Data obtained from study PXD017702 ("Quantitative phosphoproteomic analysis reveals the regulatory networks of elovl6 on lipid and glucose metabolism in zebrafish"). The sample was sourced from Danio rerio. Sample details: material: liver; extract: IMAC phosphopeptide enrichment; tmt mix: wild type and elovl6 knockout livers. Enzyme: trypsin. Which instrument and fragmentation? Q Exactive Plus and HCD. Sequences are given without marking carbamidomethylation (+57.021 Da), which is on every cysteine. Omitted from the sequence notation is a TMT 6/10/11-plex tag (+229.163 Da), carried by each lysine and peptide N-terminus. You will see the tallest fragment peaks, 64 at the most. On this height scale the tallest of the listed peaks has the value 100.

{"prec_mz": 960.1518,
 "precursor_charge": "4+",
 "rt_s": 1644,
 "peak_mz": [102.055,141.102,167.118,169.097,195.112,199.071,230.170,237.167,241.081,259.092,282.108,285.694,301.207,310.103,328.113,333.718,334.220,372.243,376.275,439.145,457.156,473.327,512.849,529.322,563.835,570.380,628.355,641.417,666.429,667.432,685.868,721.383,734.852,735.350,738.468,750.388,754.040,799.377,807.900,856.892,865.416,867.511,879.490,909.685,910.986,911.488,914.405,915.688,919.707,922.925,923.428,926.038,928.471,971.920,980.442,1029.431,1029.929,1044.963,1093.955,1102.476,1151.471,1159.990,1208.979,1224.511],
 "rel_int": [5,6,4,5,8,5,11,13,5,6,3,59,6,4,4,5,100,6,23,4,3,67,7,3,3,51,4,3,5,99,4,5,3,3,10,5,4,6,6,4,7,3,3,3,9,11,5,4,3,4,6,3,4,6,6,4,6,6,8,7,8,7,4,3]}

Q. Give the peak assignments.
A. y1 = 376.275, y2 = 473.327, y2^2 = 237.167, y3 = 570.380, y3^2 = 285.694, y4 = 667.432, y4^2 = 334.220, y5 = 738.468, y6 = 867.511, b1 = 301.207, b2 = 372.243, b6^2 = 529.322, b9^2 = 734.852, b10^2 = 799.377, b11^2 = 856.892, b12^2 = 914.405, b13^2 = 971.920, b14^2 = 1029.431, b15^2 = 1093.955, b16^2 = 1151.471, b17^2 = 1208.979, b7-H3PO4^2 = 563.835, b8-H3PO4^2 = 628.355, b9-H3PO4^2 = 685.868, b10-H3PO4^2 = 750.388, b11-H3PO4^2 = 807.900, b12-H3PO4^2 = 865.416, b13-H3PO4^2 = 922.925, b14-H3PO4^2 = 980.442, b15-H3PO4^2 = 1044.963, b16-H3PO4^2 = 1102.476, b17-H3PO4^2 = 1159.990, b18-H3PO4^2 = 1224.511, int AP-CO = 141.102, int PP-CO = 167.118, int AP = 169.097, int PP = 195.112, int EE-H2O = 241.081, int EE = 259.092, E immonium = 102.055, whole tag = 230.170, b9^2 M+1 = 735.350, b13-H3PO4^2 M+1 = 923.428, b14^2 M+1 = 1029.929

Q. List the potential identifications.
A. AAAKQES[Phospho]EDEDDDDEDDES[Phospho]EEEAPPPK
P(correct): 0.99